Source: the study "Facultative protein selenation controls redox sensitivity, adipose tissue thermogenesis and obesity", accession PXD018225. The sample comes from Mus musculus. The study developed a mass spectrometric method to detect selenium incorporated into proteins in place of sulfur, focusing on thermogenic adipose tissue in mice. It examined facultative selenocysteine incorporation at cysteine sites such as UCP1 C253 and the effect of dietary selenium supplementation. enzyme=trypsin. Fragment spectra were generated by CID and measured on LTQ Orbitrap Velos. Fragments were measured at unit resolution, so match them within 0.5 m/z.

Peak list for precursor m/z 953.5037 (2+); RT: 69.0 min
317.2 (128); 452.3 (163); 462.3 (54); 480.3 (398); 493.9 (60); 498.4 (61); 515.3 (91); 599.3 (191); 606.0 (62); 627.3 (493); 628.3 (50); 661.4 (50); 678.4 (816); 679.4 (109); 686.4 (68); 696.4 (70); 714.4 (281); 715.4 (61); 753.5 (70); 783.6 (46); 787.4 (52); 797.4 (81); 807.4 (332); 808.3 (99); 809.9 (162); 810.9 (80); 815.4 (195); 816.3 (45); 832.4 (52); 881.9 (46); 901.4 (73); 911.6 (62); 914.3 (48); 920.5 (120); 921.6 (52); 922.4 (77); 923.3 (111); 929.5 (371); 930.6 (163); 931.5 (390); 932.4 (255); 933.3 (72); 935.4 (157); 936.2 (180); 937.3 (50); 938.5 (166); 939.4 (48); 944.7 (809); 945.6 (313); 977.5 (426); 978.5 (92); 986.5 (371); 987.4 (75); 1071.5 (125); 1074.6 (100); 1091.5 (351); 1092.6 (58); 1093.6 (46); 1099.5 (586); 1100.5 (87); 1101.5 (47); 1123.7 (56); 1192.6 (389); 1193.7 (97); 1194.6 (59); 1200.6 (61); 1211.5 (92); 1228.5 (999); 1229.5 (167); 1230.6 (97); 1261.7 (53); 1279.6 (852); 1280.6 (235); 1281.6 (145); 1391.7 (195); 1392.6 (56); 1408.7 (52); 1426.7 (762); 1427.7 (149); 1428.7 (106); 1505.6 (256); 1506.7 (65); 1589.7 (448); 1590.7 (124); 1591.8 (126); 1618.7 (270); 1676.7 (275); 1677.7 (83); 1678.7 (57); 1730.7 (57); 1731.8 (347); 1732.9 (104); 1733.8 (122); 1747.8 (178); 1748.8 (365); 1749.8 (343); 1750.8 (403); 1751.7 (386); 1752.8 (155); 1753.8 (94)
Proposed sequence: (tmt)-SYFSTNGIEYNIIR, probability 0.99
PTMs: a TMT 6/10/11-plex tag on the N-terminus | Molecular formula: C84[13C]4H133N20[15N]O26 | Calculated mass: 1904.9835 Da | Bond coverage: 13 of 13 | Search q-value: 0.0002 | Protein: Lysosomal acid glucosylceramidase (Gba1, P17439) | Position in protein: 126-139 | Taxon: Mus musculus | Precursor neutral mass: 1904.993 Da | Order taken from the database: none
Assignments:
m/z 317.2: b1
m/z 452.3: a2
m/z 462.3: b2-H2O
m/z 480.3: b2
m/z 498.4: y4-NH3
m/z 515.3: y4
m/z 599.3: a3
m/z 627.3: b3
m/z 628.3: b3 iso1
m/z 661.4: y5-NH3
m/z 678.4: y5
m/z 679.4: y5 iso1
m/z 686.4: a4
m/z 696.4: b4-H2O
m/z 787.4: a5
m/z 797.4: b5-H2O
m/z 807.4: y6
m/z 808.3: y6 iso1
m/z 815.4: b5
m/z 816.3: b5 iso1
m/z 901.4: a6
m/z 920.5: y7
m/z 921.6: y7 iso1
m/z 929.5: b6
m/z 930.6: b6 iso1
m/z 944.7: prec-H2O++
m/z 977.5: y8
m/z 978.5: y8 iso1
m/z 986.5: b7
m/z 987.4: b7 iso1
m/z 1071.5: a8
m/z 1074.6: y9-NH3
m/z 1091.5: y9
m/z 1092.6: y9 iso1
m/z 1099.5: b8
m/z 1100.5: b8 iso1
m/z 1192.6: y10
m/z 1193.7: y10 iso1
m/z 1200.6: a9
m/z 1211.5: b9-NH3
m/z 1228.5: b9
m/z 1229.5: b9 iso1
m/z 1261.7: y11-H2O
m/z 1279.6: y11
m/z 1280.6: y11 iso1
m/z 1391.7: b10
m/z 1392.6: b10 iso1
m/z 1408.7: y12-H2O
m/z 1426.7: y12
m/z 1427.7: y12 iso1
m/z 1505.6: b11
m/z 1506.7: b11 iso1
m/z 1589.7: y13
m/z 1590.7: y13 iso1
m/z 1618.7: b12
m/z 1731.8: b13
m/z 1732.9: b13 iso1